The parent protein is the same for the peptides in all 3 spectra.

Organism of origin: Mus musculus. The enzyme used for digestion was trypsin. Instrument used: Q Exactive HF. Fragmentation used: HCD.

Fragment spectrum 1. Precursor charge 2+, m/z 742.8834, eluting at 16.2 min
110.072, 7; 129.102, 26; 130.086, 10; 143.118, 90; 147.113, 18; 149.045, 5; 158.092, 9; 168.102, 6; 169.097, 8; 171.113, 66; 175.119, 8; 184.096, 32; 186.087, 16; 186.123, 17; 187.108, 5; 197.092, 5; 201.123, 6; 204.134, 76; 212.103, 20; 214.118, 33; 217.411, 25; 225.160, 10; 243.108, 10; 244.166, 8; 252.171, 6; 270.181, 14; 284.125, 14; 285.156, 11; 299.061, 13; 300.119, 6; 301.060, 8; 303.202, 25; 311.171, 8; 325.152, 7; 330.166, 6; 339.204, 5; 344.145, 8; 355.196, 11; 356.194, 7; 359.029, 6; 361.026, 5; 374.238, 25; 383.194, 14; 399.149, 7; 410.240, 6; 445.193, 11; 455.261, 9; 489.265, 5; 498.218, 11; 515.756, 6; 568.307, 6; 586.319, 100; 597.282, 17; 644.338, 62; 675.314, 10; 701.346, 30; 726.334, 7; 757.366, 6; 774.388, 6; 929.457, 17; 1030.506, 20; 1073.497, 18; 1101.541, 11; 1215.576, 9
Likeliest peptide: GIVNATK[+100.0160]DPDAVGK - 0.99
Annotation: y6 (586.319) | a2 (143.118) | y2 (204.134) | b2 (171.113) | VN internal (214.118) | y7 (701.346) | y1-H2O (129.102) | y4 (374.238) | y3 (303.202) | y9 (1030.506) | y1 (147.113) | y2-H2O (186.123) | y8 (929.457) | NA internal (186.087) | PDA internal (284.125) | b3 (270.181) | PDAV internal (383.194) | VNA internal (285.156) | y10 (1101.541) | TK[+100.0160]D internal (445.193) | y1-NH3 (130.086) | y11 (1215.576) | NA-CO internal (158.092) | b5 (455.261) | K[+100.0160]D internal (344.145) | DPDA internal (399.149) | y6-H2O (568.307) | y9(2+) (515.756) | TK[+100.0160] internal (330.166) | b3-H2O (252.171) | y2-NH3 (187.108) | y5 (489.265)

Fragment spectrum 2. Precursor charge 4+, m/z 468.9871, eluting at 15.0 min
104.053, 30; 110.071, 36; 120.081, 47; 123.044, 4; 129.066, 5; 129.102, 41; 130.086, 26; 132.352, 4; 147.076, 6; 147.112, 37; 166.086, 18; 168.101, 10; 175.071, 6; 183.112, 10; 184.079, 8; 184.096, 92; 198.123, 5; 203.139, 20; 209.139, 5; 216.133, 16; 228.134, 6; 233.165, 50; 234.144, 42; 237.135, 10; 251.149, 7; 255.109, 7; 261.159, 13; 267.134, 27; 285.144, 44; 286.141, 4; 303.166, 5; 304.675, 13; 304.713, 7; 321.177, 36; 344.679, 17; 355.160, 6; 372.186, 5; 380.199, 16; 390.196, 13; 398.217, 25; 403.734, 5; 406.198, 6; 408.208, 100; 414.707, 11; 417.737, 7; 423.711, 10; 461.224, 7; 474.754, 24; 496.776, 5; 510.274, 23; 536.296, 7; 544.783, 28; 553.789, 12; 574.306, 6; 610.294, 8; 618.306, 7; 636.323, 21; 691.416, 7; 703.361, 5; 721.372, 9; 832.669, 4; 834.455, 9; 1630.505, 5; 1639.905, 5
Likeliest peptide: FIHVSHLNASMK[+100.0160]SSSK - 0.99
Annotation: y4 (408.208) | a2 (233.165) | imm. F (120.081) | y2 (234.144) | y1-H2O (129.102) | y1 (147.112) | y3 (321.177) | imm. H (110.071) | imm. M (104.053) | b10-H2O(2+) (544.783) | y1-NH3 (130.086) | b3 (398.217) | b8(2+) (474.754) | b9(2+) (510.274) | y5 (636.323) | y2-H2O (216.133) | b2 (261.159) | y4-H2O (390.196) | b10(2+) (553.789) | HV internal (237.135) | b7 (834.455) | b6 (721.372) | HVSH internal (461.224) | b7(2+) (417.737) | IH internal (251.149) | y5-H2O (618.306) | SS-CO internal (147.076) | LN internal (228.134) | SS internal (175.071) | y3-H2O (303.166) | b6-H2O (703.361) | HV-CO internal (209.139)

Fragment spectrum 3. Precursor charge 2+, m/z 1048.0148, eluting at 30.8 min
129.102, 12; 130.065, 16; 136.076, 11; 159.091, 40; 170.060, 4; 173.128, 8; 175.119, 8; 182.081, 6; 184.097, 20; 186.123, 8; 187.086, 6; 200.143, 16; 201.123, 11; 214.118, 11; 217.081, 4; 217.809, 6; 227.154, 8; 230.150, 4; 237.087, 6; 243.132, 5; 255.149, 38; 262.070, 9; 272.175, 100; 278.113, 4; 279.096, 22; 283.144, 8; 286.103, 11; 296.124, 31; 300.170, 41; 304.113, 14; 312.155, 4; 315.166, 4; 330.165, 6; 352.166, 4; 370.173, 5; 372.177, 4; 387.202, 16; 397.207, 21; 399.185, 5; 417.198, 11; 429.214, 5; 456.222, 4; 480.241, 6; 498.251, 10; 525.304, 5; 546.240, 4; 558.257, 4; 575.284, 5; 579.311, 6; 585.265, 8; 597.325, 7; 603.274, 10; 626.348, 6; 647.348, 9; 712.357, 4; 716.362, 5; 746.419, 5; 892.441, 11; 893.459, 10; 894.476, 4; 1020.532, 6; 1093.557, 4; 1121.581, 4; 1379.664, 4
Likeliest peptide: WLSSEIEETKPAK[+100.0160]TVNY - 0.95
Annotation: a2 (272.175) | b2 (300.170) | imm. W (159.091) | y2 (296.124) | y2-NH3 (279.096) | PAK[+100.0160] internal (397.207) | b3 (387.202) | SSE internal (304.113) | VN internal (214.118) | LS internal (201.123) | imm. Y (136.076) | LSSE internal (417.198) | SSE-H2O internal (286.103) | y7 (892.441) | PAK[+100.0160]T internal (498.251) | b5 (603.274) | b5-H2O (585.265) | LS-CO internal (173.128) | VN-CO internal (186.123) | PAK[+100.0160]TV internal (597.325) | y1 (182.081) | y8 (1020.532) | K[+100.0160]T internal (330.165) | b6 (716.362) | a5 (575.284) | KPAK[+100.0160] internal (525.304) | EI internal (243.132) | TVN internal (315.166) | y2-H2O (278.113) | y11 (1379.664) | b4-H2O (456.222) | y9 (1121.581) | TK internal (230.150) | EIE internal (372.177) | K[+100.0160]T-H2O internal (312.155) | SE internal (217.081)

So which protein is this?
NADH dehydrogenase [ubiquinone] 1 alpha subcomplex subunit 9, mitochondrial (Ndufa9, Q9DC69).

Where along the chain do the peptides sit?
FIHVSHLNASMKSSSK (164-179), GIVNATKDPDAVGK (248-261), WLSSEIEETKPAKTVNY (361-377).

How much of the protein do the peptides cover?
Of 377 residues, they cover 47 (12%).